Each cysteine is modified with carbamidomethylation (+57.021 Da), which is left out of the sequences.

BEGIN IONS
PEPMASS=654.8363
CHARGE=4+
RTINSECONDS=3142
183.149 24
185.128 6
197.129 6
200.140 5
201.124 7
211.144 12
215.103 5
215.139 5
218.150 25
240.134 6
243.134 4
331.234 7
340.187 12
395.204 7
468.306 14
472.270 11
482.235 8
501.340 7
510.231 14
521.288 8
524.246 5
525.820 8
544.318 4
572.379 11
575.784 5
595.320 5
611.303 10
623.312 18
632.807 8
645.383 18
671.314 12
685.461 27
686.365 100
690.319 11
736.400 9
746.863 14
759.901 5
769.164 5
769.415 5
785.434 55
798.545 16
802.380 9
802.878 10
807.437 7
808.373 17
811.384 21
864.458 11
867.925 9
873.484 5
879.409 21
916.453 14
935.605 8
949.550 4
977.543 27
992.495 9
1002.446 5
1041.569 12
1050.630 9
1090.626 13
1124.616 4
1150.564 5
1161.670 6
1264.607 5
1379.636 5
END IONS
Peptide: RAMIVDVPIELDNGTIAHFEGYR
Match confidence: 0.99
Modifications: none
Theoretical neutral mass: 2615.3166 Da
Bonds covered: 15 of 22
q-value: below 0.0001
Protein match: Glutamate dehydrogenase (gdhA1, Q0KEF0)
Protein positions: 57-79
Organism: Cupriavidus necator
Precursor neutral mass: 2615.316 Da
Annotated peaks: y3 (395.204) | y4 (524.246) | y5 (671.314) | y6 (808.373) | y7 (879.409) | y8 (992.495) | y10 (1150.564) | y10++ (575.784) | y11 (1264.607) | y11++ (632.807) | y12 (1379.636) | y12++ (690.319) | y13++ (746.863) | y14++ (811.384) | y15++ (867.925) | y16++ (916.453) | y16+++ (611.303) | b4 (472.270) | b6 (686.365) | b7 (785.434) | b10 (1124.616) | y14-H2O++ (802.380) | y14-NH3++ (802.878) | int PI-CO (183.149) | int IA (185.128) | int VP (197.129) | int PI (211.144) | int VD (215.103) | int TI (215.139) | int IE (243.134) | int PIE (340.187)
Probable co-eluting peptide: GSIDHILAGLIAK/2 at m/z 654.39, with y2 (218.150) | y3 (331.234) | y5 (501.340) | b5 (510.231) | y6 (572.379) | b6 (623.312) | y7 (685.461) | b7 (736.400) | y8 (798.545) | b8 (807.437) | b9 (864.458) | y9 (935.605) | b10 (977.543) | y10 (1050.630) | b11 (1090.626) | b12 (1161.670)

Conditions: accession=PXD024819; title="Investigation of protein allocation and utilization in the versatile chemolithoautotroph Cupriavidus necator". The biological source of the sample is Cupriavidus necator H16. The sample: strain: H16 (DSM 428); genome: GCA_000009285.2; material: whole cells; setting: chemostat steady state; medium: minimal medium, ammonium limitation (fructose carbon source); dilution rate: 0.20 per hour. The enzyme used for digestion was trypsin. Peptides were fragmented with HCD and the spectra were recorded on Q Exactive HF.